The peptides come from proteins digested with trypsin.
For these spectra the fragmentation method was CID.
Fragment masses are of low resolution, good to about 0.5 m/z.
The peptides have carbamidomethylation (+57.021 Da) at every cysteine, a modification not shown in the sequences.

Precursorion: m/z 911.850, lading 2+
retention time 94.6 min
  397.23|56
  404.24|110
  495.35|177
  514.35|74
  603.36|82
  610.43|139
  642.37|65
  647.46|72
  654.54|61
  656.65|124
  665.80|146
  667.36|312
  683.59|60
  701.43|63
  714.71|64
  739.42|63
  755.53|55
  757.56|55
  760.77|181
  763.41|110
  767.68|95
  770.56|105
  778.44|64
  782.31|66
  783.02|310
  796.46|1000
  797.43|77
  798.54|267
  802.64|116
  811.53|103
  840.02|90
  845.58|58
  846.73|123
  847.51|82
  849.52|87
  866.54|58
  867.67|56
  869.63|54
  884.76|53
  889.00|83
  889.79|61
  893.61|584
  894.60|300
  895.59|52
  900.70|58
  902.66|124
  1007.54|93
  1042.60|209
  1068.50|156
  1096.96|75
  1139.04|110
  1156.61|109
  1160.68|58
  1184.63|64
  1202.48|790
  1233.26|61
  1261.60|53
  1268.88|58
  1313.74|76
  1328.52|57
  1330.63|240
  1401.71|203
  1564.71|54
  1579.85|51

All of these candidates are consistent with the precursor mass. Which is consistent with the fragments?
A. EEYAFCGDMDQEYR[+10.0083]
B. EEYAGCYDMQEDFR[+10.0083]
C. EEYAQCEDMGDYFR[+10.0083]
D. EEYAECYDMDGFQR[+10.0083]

The answer is C. Matched b and y ions stand at 7 for A, 7 for B, 15 for C and 9 for D.

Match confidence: very high
Matched peaks: [(404.24, "b3-H2O"), (495.35, "y3"), (603.36, "b5-H2O"), (610.43, "y4"), (665.80, "y10²⁺"), (667.36, "y5"), (701.43, "y11²⁺"), (763.41, "b6-H2O"), (783.02, "y12²⁺"), (798.54, "y6"), (1007.54, "b8-H2O"), (1042.60, "y8"), (1156.61, "b9"), (1184.63, "y9-H2O"), (1202.48, "y9"), (1313.74, "y10-NH3"), (1328.52, "b11"), (1330.63, "y10"), (1401.71, "y11"), (1564.71, "y12")]